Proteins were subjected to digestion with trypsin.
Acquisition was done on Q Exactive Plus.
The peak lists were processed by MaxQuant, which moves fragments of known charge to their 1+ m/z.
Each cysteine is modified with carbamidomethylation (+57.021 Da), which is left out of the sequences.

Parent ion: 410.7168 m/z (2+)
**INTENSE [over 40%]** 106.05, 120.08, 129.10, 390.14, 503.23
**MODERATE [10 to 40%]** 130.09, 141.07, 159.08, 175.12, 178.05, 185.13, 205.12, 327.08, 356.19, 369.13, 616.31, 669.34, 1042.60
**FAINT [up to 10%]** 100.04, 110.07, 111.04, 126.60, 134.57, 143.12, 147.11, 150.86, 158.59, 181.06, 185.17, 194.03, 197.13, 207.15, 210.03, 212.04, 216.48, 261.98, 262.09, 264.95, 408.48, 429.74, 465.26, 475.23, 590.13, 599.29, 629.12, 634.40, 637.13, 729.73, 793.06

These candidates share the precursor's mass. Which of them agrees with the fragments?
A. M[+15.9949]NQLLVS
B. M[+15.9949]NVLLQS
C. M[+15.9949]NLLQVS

Final answer: A, M[+15.9949]NQLLVS. b and y ion matches: 6 for A, 2 for B and 4 for C.

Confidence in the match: 95%
Assigned peaks: 106.05 y1; 205.12 y2; 262.09 b2; 390.14 b3; 503.23 b4; 616.31 b5; 599.29 b5-NH3; 475.23 a4; 356.19 int. NQL